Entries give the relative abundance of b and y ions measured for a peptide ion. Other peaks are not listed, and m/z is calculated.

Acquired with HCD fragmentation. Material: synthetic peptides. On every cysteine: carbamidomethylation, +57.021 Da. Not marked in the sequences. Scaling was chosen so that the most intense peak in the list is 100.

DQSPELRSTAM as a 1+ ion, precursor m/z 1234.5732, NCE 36
221.095 [1.0] y2
244.093 [7.0] b2
331.125 [9.0] b3
557.220 [7.0] b5
565.276 [7.0] y5
670.304 [4.0] b6
678.360 [48.0] y6
807.403 [2.0] y7
826.405 [15.0] b7
904.456 [14.0] y8
913.437 [3.0] b8
991.488 [5.0] y9
1014.485 [3.0] b9
1085.522 [7.0] b10
1119.546 [100.0] y10

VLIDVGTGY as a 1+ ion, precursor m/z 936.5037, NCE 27
182.081 [2.0] y1
213.160 [36.0] b2
239.103 [7.0] y2
326.244 [10.0] b3
340.150 [10.0] y3
397.172 [14.0] y4
441.271 [100.0] b4
496.240 [32.0] y5
540.339 [44.0] b5
597.361 [20.0] b6
611.267 [21.0] y6
698.408 [18.0] b7
724.351 [15.0] y7
755.430 [16.0] b8
837.435 [2.0] y8

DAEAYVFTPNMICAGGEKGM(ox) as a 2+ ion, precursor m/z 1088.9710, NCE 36
166.053 [2.0] y1
187.071 [36.0] b2
223.075 [3.0] y2
316.114 [81.0] b3
351.170 [17.0] y3
387.151 [100.0] b4
480.212 [5.0] y4
537.234 [8.0] y5
550.214 [44.0] b5
594.255 [21.0] y6
640.775 [6.0] y12^2+
649.283 [14.0] b6
665.292 [17.0] y7
691.299 [2.0] y13^2+
796.351 [3.0] b7
825.323 [29.0] y8
897.399 [2.0] b8
938.407 [8.0] y9
1006.448 [2.0] b19^2+
1069.448 [3.0] y10
1183.490 [3.0] y11
1280.543 [23.0] y12
1381.591 [7.0] y13
1528.659 [4.0] y14

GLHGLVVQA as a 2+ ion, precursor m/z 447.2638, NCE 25
218.114 [21.0] y2
289.176 [4.0] b6^2+
308.172 [4.0] b3
317.182 [4.0] y3
338.711 [16.0] b7^2+
365.193 [3.0] b4
402.740 [9.0] b8^2+
478.277 [17.0] b5
577.346 [100.0] b6
676.414 [96.0] b7
804.473 [9.0] b8

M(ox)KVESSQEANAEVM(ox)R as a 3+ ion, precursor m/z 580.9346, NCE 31
175.119 [13.0] y1
276.138 [15.0] b2
296.144 [3.0] b5^2+
311.155 [4.0] y5^2+
322.154 [21.0] y2
339.660 [7.0] b6^2+
375.206 [18.0] b3
403.695 [29.0] y7^2+
421.223 [50.0] y3
468.216 [43.0] y8^2+
503.729 [7.0] b9^2+
504.249 [29.0] b4
532.245 [5.0] y9^2+
550.265 [63.0] y4
560.751 [4.0] b10^2+
591.281 [17.0] b5
596.269 [10.0] b11^2+
621.302 [72.0] y5
678.313 [28.0] b6
735.345 [100.0] y6
806.383 [87.0] y7
935.425 [52.0] y8
1006.451 [12.0] b9

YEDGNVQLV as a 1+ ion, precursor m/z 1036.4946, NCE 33
118.086 [22.0] y1
293.113 [85.0] b2
408.140 [49.0] b3
465.162 [27.0] b4
579.205 [62.0] b5
678.273 [100.0] b6
806.332 [22.0] b7

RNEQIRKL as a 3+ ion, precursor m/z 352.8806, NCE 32
132.102 [15.0] y1
260.197 [10.0] y2
271.151 [100.0] b2
399.222 [36.0] b6^2+
400.194 [56.0] b3
416.298 [51.0] y3
463.270 [21.0] b7^2+
528.253 [34.0] b4
529.382 [36.0] y4
657.441 [12.0] y5

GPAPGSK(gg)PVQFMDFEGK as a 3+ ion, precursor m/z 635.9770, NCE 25
147.113 [3.0] y1
155.081 [28.0] b2
204.134 [4.0] y2
226.119 [25.0] b3
333.177 [2.0] y3
403.711 [2.0] b8^2+
437.194 [5.0] y7^2+
453.246 [4.0] b9^2+
480.245 [7.0] y4
517.275 [5.0] b10^2+
590.809 [3.0] b11^2+
595.272 [8.0] y5
599.284 [7.0] y10^2+
709.363 [7.0] b7
720.353 [3.0] y11^2+
726.313 [13.0] y6
763.869 [2.0] y12^2+
792.380 [7.0] y13^2+
840.906 [100.0] y14^2+
873.381 [31.0] y7
876.425 [20.0] y15^2+
905.484 [5.0] b9
1001.440 [13.0] y8
1197.561 [11.0] y10

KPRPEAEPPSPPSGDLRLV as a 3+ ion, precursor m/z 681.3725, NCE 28
118.086 [1.0] y1
404.719 [3.0] b7^2+
428.748 [7.0] y8^2+
453.246 [23.0] b8^2+
477.274 [100.0] y9^2+
500.355 [8.0] y4
501.772 [9.0] b9^2+
545.288 [19.0] b10^2+
569.317 [3.0] y11^2+
593.814 [6.0] b11^2+
617.843 [39.0] y12^2+
642.341 [1.0] b12^2+
679.389 [2.0] b6
759.436 [4.0] y7
771.881 [1.0] b15^2+
808.431 [29.0] b7
856.489 [22.0] y8
905.484 [3.0] b8
906.474 [1.0] b17^2+
953.541 [18.0] y9
957.508 [1.0] y18^2+
1040.573 [5.0] y10
1089.569 [18.0] b10
1137.626 [5.0] y11

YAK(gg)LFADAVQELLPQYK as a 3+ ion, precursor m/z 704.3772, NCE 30
147.113 [5.0] y1
235.108 [7.0] b2
268.147 [1.0] y4^2+
310.176 [11.0] y2
438.235 [2.0] y3
462.235 [6.0] b7^2+
477.246 [8.0] b3
497.753 [8.0] b8^2+
509.782 [4.0] y8^2+
535.287 [100.0] y4
547.287 [2.0] b9^2+
590.330 [8.0] b4
611.317 [4.0] b10^2+
648.372 [25.0] y5
675.838 [11.0] b11^2+
737.398 [8.0] b5
761.456 [20.0] y6
808.435 [8.0] b6
890.498 [30.0] y7
923.462 [9.0] b7
994.499 [35.0] b8
1018.557 [29.0] y8
1093.568 [15.0] b9
1117.625 [3.0] y9
1350.669 [4.0] b11
1463.753 [2.0] b12

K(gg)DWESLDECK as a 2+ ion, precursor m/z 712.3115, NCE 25
147.113 [10.0] y1
307.143 [33.0] y2
358.172 [49.0] b2
436.186 [22.0] y3
544.251 [26.0] b3
551.213 [31.0] y4
559.243 [2.0] b8^2+
639.259 [1.0] b9^2+
664.297 [18.0] y5
673.294 [31.0] b4
751.329 [70.0] y6
760.326 [10.0] b5
873.410 [15.0] b6
880.372 [45.0] y7
988.437 [17.0] b7
1066.451 [100.0] y8
1117.480 [16.0] b8
1181.478 [35.0] y9
1277.510 [7.0] b9

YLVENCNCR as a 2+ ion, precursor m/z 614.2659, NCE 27
175.119 [4.0] y1
277.155 [61.0] b2
335.150 [3.0] y2
362.137 [2.0] y5^2+
376.223 [10.0] b3
426.658 [2.0] y6^2+
449.193 [5.0] y3
476.192 [21.0] y7^2+
505.266 [3.0] b4
532.734 [4.0] y8^2+
609.223 [12.0] y4
619.309 [1.0] b5
723.266 [35.0] y5
852.309 [52.0] y6
951.377 [100.0] y7
1064.461 [4.0] y8